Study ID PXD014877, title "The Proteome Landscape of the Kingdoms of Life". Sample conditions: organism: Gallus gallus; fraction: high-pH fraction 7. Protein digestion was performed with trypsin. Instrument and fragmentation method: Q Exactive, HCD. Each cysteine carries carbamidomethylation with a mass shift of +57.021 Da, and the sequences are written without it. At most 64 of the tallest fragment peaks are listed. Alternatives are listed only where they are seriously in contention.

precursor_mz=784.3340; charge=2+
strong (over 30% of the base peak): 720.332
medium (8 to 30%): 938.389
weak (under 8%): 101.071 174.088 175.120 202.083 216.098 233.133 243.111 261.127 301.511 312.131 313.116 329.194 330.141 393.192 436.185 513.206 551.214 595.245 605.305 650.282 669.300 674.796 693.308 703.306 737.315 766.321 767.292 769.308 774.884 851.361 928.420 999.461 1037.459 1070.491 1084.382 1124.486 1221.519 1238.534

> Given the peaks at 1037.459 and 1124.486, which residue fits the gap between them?
The gap comes to 87.027. The residue that fits is serine (S), residue mass 87.032.

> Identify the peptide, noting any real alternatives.
NSQNSVSNSVDCEK (0.99)

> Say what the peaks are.
436.185 (y3); 551.214 (y4); 650.282 (y5); 737.315 (y6); 851.361 (y7); 938.389 (y8); 1037.459 (y9); 1124.486 (y10); 1238.534 (y11); 202.083 (b2); 330.141 (b3); 1221.519 (y11-NH3); 674.796 (y12-H2O^2); 312.131 (b3-H2O); 313.116 (b3-NH3); 513.206 (b5-H2O); 174.088 (a2); 101.071 (immonium Q)

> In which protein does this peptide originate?
RNA N(6)-adenosine-methyltransferase METTL16 (METTL16, Q5ZIA0, Gallus gallus), residues 411 to 424.

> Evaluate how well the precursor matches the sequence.
Calc. m/z 784.3363, error -2.9 ppm.